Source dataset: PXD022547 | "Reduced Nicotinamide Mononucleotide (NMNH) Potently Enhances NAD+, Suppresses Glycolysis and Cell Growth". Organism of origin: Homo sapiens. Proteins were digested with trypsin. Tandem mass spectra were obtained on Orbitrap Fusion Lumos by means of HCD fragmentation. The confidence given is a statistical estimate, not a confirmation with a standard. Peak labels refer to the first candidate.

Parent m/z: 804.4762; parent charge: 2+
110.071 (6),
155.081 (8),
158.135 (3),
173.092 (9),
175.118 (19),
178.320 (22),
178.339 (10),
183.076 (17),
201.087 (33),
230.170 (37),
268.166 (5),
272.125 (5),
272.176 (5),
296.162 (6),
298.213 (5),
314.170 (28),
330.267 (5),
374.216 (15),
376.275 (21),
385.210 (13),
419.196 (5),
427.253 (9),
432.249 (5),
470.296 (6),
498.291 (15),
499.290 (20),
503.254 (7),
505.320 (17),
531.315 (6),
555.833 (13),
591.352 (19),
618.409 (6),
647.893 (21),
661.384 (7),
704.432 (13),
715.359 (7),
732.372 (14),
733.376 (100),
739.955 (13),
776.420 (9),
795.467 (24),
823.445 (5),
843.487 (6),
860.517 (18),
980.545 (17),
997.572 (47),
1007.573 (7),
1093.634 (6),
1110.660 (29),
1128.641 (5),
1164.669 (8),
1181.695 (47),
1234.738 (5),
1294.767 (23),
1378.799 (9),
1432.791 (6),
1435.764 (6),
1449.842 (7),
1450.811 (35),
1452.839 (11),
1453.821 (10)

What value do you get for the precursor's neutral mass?
The expression (m/z − 1.00728) × 2 evaluates to 1606.938 Da.

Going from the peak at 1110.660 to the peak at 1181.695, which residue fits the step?
Here the gap is 71.035, a match for alanine (A) with its residue mass of 71.037.

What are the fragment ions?
110.071 imm. H | 173.092 a2 | 175.118 y1 | 183.076 b2-H2O | 201.087 b2 | 230.170 tag ion | 296.162 b3-H2O | 298.213 internal AIL | 314.170 b3 | 374.216 y3 | 427.253 b4 | 470.296 a5 | 498.291 b5 | 499.290 y6++ | 503.254 y4 | 555.833 y7++ | 591.352 y8++ | 647.893 y9++ | 704.432 y10++ | 739.955 y11++ | 795.467 prec-H2O++ | 843.487 y5-NH3 | 860.517 y5 | 980.545 y6-NH3 | 997.572 y6 | 1093.634 y7-NH3 | 1110.660 y7 | 1164.669 y8-NH3 | 1181.695 y8 | 1234.738 b9 | 1294.767 y9

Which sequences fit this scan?
EAILAIHK[TMT6plex]EAQR, 0.99